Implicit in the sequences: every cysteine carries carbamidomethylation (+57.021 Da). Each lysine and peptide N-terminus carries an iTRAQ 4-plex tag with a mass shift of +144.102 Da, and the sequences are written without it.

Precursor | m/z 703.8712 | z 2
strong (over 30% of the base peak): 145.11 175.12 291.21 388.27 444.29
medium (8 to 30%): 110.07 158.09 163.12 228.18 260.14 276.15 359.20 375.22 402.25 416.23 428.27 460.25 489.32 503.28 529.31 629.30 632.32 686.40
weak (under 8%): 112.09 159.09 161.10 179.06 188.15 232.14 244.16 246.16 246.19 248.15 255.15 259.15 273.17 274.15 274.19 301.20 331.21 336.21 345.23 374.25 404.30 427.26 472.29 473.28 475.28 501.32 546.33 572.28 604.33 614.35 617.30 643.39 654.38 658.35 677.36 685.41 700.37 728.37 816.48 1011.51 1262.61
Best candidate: EQSQLTATQTR (confidence 90%)
Theoretical neutral mass: 1405.7283 Da
Mass error: -0.3 ppm
Explained intensity: 18%
Bonds covered: 5 of 10
From protein: Pre-mRNA-processing-splicing factor 8 (Prpf8, Q99PV0)
Residues: 2035-2045
What each peak is:
112.09,immonium R-NH3
145.11,whole tag
158.09,y1-NH3
175.12,y1
246.16,a1
274.15,b1
503.28,y9++
617.30,b4
677.36,y6

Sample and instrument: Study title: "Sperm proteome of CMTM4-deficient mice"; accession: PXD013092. The sample analysed here came from Mus musculus. Experimental condition: material: sperm; itraq mix: Cmtm4 knockout and wild type. Protein cleavage by trypsin. Tandem mass spectra were obtained on Q Exactive.